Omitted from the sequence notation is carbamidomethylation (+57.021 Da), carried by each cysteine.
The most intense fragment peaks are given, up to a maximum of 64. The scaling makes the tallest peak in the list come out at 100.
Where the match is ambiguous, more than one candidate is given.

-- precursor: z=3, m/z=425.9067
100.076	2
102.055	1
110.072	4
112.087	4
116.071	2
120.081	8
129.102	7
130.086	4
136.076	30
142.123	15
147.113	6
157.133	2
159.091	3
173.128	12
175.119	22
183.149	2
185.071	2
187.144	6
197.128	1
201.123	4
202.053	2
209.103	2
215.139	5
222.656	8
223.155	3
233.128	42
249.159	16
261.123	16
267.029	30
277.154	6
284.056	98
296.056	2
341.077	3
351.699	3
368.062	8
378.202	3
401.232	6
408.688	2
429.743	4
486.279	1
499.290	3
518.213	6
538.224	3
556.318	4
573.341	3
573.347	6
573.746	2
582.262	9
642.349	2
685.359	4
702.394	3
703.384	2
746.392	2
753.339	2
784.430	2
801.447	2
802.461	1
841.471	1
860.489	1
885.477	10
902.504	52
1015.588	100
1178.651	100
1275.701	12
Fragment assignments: 175.119: y1 +R; 222.656: y3^2 +LR; 573.347: y4 +E; 702.394: y5 +E; 351.699: y5^2; 401.232: y6^2 +V; 902.504: y7 +T; 1015.588: y8 +I; 1178.651: y9 +Y; 261.123: b2 +PY; 784.430: y6-NH3; 885.477: y7-NH3; 499.290: y8-H2O^2; 556.318: b5-H2O; 685.359: b6-H2O; 233.128: a2; 1275.701: precursor; 173.128: int(TV-CO); 187.144: int(IT-CO); 197.128: int(IT-H2O); 201.123: int(TV); 215.139: int(IT); 249.159: int(YI-CO); 277.154: int(YI); 378.202: int(YIT); 102.055: imm. E; 112.087: imm. R-NH3; 136.076: imm. Y
Interpretation: PYITVEELRR (prob. 99%)
Calculated mass: 1274.6983 Da
Matched intensity: 66%
Bond coverage: 8 of 9
Protein match: Actinin alpha 3b (actn3b, Q8AX99)
Position in protein: 847-856
Species: Danio rerio
Precursor neutral mass: 1274.698 Da
Residues the ladder does not order: L8-R9

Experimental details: Origin (species): Danio rerio. Recorded for this sample: material: larval heads. Cleaved with trypsin. The data come from Q Exactive. Multiply charged fragments may be listed at their singly charged m/z, since the data were charge-deconvoluted.